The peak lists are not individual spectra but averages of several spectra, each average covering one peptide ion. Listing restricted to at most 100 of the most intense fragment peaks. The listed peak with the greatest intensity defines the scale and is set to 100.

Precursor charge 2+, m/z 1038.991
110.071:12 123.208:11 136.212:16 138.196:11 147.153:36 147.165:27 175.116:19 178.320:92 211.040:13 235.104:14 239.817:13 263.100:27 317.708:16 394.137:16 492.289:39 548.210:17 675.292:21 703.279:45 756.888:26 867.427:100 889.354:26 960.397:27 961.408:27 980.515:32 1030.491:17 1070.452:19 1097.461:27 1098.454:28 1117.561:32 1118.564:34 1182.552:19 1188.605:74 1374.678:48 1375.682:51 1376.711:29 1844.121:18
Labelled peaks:
175.116 → y1 +R
492.289 → y4 +FLG
867.427 → y7 +PYD
980.515 → y8 +L
1117.561 → y9 +H
1188.605 → y10 +A
1374.678 → y11 +W
263.100 → b2 +DF
394.137 → b3 +M
703.279 → b6 +TAH
889.354 → b7 +W
960.397 → b8 +A
1097.461 → b9 +H
548.210 → b5-18
235.104 → a2
675.292 → a6
1030.491 → p-17^2+
110.071 → immonium H
961.408 → b8 isotope
1098.454 → b9 isotope
1118.564 → y9 isotope
1375.682 → y11 isotope
Rank 1: DFMTAHWAHLPYDFLGR (confidence 99%)
Modified residues: none
Explained intensity: 68%
Bond coverage: 9 of 16
Organism: Escherichia coli

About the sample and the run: Organism(s): Escherichia coli. Precursors were fragmented using HCD.